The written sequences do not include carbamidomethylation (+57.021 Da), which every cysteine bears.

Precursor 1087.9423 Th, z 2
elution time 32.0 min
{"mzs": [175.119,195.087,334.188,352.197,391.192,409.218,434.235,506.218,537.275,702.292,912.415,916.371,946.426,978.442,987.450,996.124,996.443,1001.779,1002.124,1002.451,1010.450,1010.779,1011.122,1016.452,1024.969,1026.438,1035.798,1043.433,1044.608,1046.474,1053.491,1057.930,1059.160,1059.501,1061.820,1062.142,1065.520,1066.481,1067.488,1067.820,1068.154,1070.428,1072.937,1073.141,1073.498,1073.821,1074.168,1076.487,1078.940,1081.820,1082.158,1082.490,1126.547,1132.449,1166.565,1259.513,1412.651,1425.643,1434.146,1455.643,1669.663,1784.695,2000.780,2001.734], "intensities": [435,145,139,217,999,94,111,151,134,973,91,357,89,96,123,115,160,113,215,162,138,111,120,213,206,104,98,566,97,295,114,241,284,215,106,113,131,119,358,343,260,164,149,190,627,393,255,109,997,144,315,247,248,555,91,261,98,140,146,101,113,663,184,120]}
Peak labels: y1 +R = 175.119; y3 +SE = 391.192; y4 +D = 506.218; y8 = 916.371; y10 +SE = 1132.449; y12++ +RD = 702.292; b10 = 1043.433; b12 +SE = 1259.513; b16 = 1669.663; b17 +D = 1784.695; b19 +SE = 2000.780; parent-H2O++ = 1078.940; int GH = 195.087
First choice: [Gln->pyro-Glu]-QGSSVSQDRDSEGHSEDSER
Match confidence: 0.90
Close rivals: none in contention
Modifications: cyclisation to pyroglutamate on the N-terminus; Intensity explained: 41%; Cleavages seen: 6 of 19; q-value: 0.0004; Protein match: Filaggrin (FLG, P20930); Residues: 1590-1609; Observed mass: 2173.870 Da; Order not fixed by the main ion series: Q1-D8, R9-D10, S11-E12, G13-E16, S18-E19

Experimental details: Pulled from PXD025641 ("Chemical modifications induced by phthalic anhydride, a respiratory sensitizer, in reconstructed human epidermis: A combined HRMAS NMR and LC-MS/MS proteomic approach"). The biological material was derived from Homo sapiens. Recorded for this sample: material: reconstructed human epidermis. The digest was prepared with trypsin. Instrument used: Q Exactive HF.